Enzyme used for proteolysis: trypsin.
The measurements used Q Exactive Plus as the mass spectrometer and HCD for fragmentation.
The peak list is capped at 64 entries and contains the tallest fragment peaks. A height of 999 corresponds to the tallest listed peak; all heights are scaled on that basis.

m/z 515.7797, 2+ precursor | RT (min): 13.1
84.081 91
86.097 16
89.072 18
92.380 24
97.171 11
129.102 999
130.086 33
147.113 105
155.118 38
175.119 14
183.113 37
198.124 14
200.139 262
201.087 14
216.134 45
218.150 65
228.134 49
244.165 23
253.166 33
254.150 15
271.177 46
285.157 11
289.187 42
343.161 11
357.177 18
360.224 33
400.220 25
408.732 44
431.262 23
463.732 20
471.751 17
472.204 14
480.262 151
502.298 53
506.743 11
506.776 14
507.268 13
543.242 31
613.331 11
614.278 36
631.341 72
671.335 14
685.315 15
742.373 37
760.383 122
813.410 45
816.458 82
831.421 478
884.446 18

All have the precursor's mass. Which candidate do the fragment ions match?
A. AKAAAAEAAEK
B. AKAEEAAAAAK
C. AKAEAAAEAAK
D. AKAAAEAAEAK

Candidate B.

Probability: 99%
Labelled peaks:
* 129.102 = y1-H2O
* 831.421 = y9
* 200.139 = b2
* 480.262 = y10++
* 760.383 = y8
* 147.113 = y1
* 84.081 = immonium K-NH3
* 631.341 = y7
* 218.150 = y2
* 502.298 = y6
* 271.177 = b3
* 216.134 = y5++
* 813.410 = b9
* 289.187 = y3
* 183.113 = b2-NH3
* 742.373 = b8
* 253.166 = b3-H2O
* 130.086 = y1-NH3
* 360.224 = y4
* 400.220 = b4
* 431.262 = y5
* 884.446 = b10
* 471.751 = y10-NH3++
* 254.150 = b3-NH3
* 506.776 = precursor-H2O++
* 201.087 = internal AE
* 671.335 = b7
* 507.268 = precursor-NH3++
* 343.161 = internal EAAA
* 285.157 = internal AAAA
* 613.331 = y7-H2O